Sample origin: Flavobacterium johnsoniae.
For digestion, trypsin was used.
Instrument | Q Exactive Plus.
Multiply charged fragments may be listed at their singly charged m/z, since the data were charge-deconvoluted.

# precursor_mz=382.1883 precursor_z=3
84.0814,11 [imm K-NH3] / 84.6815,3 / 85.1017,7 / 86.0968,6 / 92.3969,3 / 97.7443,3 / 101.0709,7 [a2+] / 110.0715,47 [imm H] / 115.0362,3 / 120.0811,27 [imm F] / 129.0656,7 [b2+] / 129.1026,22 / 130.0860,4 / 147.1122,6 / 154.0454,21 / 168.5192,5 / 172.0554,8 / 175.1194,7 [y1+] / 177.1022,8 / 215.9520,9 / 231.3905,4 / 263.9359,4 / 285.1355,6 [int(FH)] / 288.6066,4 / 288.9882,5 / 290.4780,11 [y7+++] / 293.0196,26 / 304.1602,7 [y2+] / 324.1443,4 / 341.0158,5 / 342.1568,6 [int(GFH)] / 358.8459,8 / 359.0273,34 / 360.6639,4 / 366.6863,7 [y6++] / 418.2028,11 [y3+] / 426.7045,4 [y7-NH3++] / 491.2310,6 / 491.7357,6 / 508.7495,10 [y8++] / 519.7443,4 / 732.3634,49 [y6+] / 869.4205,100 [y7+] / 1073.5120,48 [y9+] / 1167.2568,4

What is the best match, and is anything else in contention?
AGFHGEKNER
P(correct): 99%